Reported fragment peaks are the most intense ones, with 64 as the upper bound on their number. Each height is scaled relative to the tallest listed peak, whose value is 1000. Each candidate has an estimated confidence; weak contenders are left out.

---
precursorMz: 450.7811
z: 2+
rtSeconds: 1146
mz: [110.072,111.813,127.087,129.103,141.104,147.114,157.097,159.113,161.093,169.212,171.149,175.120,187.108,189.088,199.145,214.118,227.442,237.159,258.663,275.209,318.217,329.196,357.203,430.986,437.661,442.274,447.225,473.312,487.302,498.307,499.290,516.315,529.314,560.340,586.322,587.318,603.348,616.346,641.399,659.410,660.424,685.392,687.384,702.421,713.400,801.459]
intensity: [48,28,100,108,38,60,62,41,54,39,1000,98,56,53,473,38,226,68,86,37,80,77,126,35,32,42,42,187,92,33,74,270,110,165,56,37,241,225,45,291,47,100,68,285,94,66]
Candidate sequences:
1. VVVSPTK(+43.01)K 90%
Molecular formula: C40H73N11O12
Precursor error: +4.0 ppm
Matched intensity: 53%
Backbone bonds with an ion: 5 of 7
Protein's organism: Homo sapiens
Measured neutral mass: 899.548 Da
Stretches of unproven order: P5-T6
Labelled peaks:
| m/z | ion |
|---|---|
| 129.103 | y1-18 |
| 147.114 | y1 |
| 159.113 | internal VS-28 |
| 171.149 | a2 |
| 187.108 | internal VS |
| 199.145 | b2 |
| 258.663 | y4(2+) |
| 318.217 | y2 |
| 442.274 | precursor-17(2+) |
| 498.307 | y4-18 |
| 499.290 | y4-17 |
| 516.315 | y4 |
| 586.322 | y5-17 |
| 603.348 | y5 |
| 685.392 | y6-17 |
| 702.421 | y6 |

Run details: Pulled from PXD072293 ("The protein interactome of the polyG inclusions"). The origin of the sample is Homo sapiens. Experimental condition: strain: HEK293T; material: cells; genotype: nuclear polyG-EGFP overexpression; treatment: transfection with polyG-EGFP plasmid; time: 48 hours post transfection; extract: purified sarcosyl-insoluble inclusion fraction. The digesting enzyme was trypsin. How were the spectra acquired? On timsTOF Pro, using HCD.